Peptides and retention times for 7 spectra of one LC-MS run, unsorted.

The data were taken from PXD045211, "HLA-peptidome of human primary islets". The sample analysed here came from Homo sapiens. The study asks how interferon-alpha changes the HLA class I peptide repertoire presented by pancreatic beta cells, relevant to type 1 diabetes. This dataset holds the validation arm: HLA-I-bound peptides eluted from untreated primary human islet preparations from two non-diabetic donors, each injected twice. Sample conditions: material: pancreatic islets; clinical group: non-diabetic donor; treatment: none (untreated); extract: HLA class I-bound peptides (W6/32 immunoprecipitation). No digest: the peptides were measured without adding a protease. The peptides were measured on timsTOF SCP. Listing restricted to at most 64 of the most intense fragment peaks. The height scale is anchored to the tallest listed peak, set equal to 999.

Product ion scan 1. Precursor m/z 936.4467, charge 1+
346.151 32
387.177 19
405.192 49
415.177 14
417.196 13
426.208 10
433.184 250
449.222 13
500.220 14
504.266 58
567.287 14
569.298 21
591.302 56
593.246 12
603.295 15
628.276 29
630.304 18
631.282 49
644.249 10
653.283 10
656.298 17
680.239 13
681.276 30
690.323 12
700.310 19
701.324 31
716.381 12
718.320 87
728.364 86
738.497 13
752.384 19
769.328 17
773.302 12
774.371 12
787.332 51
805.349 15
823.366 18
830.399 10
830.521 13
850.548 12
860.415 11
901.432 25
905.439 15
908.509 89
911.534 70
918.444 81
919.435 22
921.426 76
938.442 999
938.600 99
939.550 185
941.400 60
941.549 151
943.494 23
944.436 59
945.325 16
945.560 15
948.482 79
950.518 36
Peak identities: 346.15 b3; 405.19 a4; 415.18 b4-H2O; 433.18 b4; 504.27 y5; 591.30 y6; 603.30 a6; 631.28 b6; 690.32 a7; 700.31 b7-H2O; 718.32 b7; 728.36 y7; 787.33 b8-H2O; 805.35 b8; 918.44 parent-H2O; 919.44 parent-NH3
Candidate sequences:
1. (-17.03)-QPHSPTSSL, 99%
Retention time: 29.7 min

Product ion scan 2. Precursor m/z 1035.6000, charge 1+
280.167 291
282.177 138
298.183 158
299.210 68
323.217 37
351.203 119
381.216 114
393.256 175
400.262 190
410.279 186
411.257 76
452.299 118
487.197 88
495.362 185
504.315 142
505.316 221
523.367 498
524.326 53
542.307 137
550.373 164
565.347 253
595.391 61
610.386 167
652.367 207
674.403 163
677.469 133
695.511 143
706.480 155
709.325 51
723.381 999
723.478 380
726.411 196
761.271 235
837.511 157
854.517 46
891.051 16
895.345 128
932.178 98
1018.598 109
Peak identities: 280.17 int PIS-H2O; 298.18 int PIS; 393.26 b4-NH3; 410.28 b4; 411.26 int PISI; 495.36 a5; 523.37 b5; 542.31 int PISIM; 610.39 b6; 723.38 y6; 723.48 b7; 837.51 b8-NH3; 854.52 b8
Candidate sequences:
1. KLAPISIMY, 99%
Retention time: 50.1 min

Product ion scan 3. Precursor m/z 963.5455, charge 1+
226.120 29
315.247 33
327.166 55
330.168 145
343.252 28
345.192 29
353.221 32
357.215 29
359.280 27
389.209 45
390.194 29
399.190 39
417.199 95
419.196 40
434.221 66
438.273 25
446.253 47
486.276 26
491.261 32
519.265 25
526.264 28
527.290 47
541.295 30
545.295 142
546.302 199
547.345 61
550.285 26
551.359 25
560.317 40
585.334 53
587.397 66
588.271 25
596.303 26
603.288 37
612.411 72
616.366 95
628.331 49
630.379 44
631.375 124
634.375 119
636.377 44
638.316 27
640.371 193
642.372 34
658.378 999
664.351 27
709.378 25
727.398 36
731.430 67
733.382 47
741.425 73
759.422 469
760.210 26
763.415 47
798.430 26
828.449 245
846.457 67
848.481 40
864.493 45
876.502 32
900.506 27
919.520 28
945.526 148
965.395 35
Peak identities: 330.17 b3; 389.21 a4; 399.19 b4-H2O; 417.20 b4; 527.29 b5-H2O; 545.30 b5; 547.35 y5; 616.37 y6-H2O; 630.38 a6; 634.38 y6; 640.37 b6-H2O; 658.38 b6; 731.43 a7; 741.43 b7-H2O; 759.42 b7; 763.42 y7; 828.45 b8-H2O; 846.46 b8; 876.50 y8; 945.53 parent-H2O
Candidate sequences:
1. SLESKLTSV, 99%
Retention time: 33.6 min

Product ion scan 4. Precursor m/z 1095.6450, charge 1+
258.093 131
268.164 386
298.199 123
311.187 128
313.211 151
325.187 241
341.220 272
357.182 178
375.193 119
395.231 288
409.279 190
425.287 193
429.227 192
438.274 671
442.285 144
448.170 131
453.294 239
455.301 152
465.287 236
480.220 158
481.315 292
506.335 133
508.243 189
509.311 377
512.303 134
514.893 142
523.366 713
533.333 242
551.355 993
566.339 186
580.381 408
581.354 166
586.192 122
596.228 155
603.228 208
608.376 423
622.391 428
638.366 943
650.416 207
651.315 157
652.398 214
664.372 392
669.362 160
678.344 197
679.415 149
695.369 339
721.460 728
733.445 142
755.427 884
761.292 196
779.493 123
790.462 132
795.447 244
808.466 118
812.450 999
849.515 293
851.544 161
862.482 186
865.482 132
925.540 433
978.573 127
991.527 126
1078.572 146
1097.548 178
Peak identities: 268.16 int LGP; 325.19 int GPLG; 341.22 b4; 357.18 y3-H2O; 375.19 y3; 438.27 b5; 509.31 int PLGLQ; 523.37 a6; 533.33 b6-H2O; 551.36 b6; 580.38 a7; 608.38 b7; 721.46 b8; 755.43 y7; 795.45 y8-NH3; 812.45 y8; 849.52 b9; 925.54 y9; 978.57 b10
Candidate sequences:
1. AVLGPLGLQEV, 99%
Retention time: 63.0 min

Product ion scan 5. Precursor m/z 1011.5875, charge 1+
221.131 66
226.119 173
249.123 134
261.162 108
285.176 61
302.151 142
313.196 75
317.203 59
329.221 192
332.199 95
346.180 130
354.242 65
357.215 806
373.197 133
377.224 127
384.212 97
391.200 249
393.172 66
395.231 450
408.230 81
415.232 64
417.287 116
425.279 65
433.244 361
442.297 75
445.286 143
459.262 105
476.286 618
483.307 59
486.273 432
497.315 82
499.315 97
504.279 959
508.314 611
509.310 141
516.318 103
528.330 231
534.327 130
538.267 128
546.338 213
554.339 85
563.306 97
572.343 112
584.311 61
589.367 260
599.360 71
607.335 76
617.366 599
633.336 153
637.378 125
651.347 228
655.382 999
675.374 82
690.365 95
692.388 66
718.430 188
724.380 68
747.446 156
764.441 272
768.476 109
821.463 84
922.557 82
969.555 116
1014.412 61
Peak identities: 221.13 int FT-CO; 249.12 int FT; 261.16 int IF; 329.22 a4; 332.20 int AIF; 357.22 b4; 377.22 y3-H2O; 395.23 y3; 408.23 int FLF; 433.24 int TAIF; 445.29 int AIFL; 476.29 a5; 486.27 b5-H2O; 504.28 b5; 508.31 y4; 509.31 y4 iso1; 589.37 a6; 599.36 b6-H2O; 617.37 b6; 637.38 y5-H2O; 655.38 y5; 764.44 b7; 768.48 y6; 922.56 y8-H2O
Candidate sequences:
1. ATAIFLFTK, 99%
Retention time: 52.1 min

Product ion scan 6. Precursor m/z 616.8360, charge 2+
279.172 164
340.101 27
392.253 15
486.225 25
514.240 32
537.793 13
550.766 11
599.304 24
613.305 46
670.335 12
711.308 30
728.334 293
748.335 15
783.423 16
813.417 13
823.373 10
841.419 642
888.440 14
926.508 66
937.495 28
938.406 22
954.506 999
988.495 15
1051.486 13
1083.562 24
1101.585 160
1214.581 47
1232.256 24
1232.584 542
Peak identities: 279.17 y2; 392.25 y3; 514.24 b4; 613.31 b5; 711.31 b6-NH3; 728.33 b6; 813.42 a7; 841.42 b7; 926.51 a8; 954.51 b8; 1083.56 b9-H2O; 1101.59 b9
Candidate sequences:
1. RNNEVDLLFL, 99%
Retention time: 63.0 min

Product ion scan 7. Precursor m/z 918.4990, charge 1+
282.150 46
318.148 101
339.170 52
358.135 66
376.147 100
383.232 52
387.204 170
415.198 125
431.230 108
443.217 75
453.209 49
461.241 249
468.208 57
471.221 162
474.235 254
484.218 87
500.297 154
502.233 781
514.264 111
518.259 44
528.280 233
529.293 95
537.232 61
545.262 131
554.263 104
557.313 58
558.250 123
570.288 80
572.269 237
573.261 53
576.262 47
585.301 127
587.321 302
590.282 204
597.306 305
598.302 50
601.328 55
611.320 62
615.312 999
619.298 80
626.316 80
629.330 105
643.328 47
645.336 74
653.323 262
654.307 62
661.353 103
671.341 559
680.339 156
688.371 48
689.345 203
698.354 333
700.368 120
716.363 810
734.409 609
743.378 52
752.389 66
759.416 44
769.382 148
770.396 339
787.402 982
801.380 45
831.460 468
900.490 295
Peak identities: 282.15 b3; 318.15 int PGY; 339.17 b4; 415.20 int PPGY; 431.23 int PGYL; 474.24 a5; 484.22 b5-H2O; 502.23 b5; 528.28 int PPGYL; 587.32 a6; 597.31 b6-H2O; 598.30 b6-H2O iso1; 615.31 b6; 629.33 int PPGYLT; 688.37 a7; 698.35 b7-H2O; 716.36 b7; 734.41 y7; 759.42 a8; 769.38 b8-H2O; 787.40 b8; 831.46 y8; 900.49 parent-H2O
Candidate sequences:
1. SPPGYLTAL, 99%
Retention time: 52.3 min